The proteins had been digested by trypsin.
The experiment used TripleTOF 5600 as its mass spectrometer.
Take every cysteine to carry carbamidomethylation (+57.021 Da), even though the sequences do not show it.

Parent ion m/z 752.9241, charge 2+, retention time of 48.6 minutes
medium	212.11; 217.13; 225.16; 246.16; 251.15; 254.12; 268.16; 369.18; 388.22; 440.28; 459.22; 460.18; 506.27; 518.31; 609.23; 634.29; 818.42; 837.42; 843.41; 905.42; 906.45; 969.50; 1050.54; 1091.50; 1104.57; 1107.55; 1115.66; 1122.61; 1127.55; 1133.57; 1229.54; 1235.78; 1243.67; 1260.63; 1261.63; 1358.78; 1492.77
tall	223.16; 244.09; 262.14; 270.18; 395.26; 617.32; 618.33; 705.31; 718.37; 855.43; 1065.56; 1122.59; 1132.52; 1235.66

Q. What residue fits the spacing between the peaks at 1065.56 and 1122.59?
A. The step is 57.03; glycine (G) has residue mass 57.02 and matches it.

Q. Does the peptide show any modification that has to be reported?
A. No modification to report.

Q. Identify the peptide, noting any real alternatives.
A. GLVLGPLHTVQQDK
Reliability: firm

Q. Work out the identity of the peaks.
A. 244.09 int QD; 251.15 int LH; 262.14 y2; 268.16 int LGP; 270.18 b3; 440.28 b5; 617.32 y5; 618.33 y11++; 718.37 y6; 837.42 y7-H2O; 855.43 y7; 1065.56 y9; 1104.57 y10-H2O; 1115.66 b11; 1122.59 y10; 1235.66 y11